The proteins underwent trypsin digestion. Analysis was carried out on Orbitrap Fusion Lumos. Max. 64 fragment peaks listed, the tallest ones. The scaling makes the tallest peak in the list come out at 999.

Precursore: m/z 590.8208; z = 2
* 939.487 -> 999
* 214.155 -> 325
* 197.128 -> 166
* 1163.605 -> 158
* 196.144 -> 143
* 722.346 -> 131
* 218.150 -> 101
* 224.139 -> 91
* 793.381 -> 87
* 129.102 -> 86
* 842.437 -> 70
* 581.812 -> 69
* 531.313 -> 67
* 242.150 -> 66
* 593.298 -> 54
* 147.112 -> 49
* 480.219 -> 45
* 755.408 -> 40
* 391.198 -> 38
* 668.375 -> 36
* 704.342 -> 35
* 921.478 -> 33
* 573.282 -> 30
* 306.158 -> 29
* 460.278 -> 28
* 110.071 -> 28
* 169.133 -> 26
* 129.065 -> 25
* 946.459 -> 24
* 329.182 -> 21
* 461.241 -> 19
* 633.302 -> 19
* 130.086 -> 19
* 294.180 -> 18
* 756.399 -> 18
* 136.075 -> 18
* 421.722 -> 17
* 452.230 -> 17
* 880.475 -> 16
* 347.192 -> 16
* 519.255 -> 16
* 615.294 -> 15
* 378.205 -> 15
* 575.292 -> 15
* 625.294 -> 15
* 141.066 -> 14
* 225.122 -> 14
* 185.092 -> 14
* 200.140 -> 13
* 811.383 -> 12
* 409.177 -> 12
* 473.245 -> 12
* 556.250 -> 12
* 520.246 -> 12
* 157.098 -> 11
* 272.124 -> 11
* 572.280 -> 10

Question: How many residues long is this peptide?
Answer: Peptide length = 11 residues.

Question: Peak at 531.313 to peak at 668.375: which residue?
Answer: The separation is 137.062, consistent with histidine (H) at residue mass 137.059.

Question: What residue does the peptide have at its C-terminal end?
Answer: K (lysine).

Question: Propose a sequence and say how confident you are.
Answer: QLPSSHALEAK
Reliability: 0.99

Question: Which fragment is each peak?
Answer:
mz,ion
110.07,H immonium
129.10,y1-H2O
130.09,y1-NH3
147.11,y1
157.10,internal PS-CO
185.09,internal PS
200.14,y2-H2O
214.16,a2
218.15,y2
224.14,b2-H2O
225.12,b2-NH3
242.15,b2
272.12,internal PSS
329.18,y3-H2O
347.19,y3
378.21,y7(2+)
421.72,y8(2+)
460.28,y4
461.24,y9-H2O(2+)
473.25,b9-H2O(2+)
480.22,internal PSSHA
531.31,y5
581.81,prec-H2O(2+)
633.30,b6-NH3
668.38,y6
704.34,b7-NH3
755.41,y7
842.44,y8
921.48,y9-H2O
939.49,y9
946.46,b9-NH3

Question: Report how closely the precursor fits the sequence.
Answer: Calculated m/z 590.8197 implies an error of +1.9 ppm.

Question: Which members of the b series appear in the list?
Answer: b2.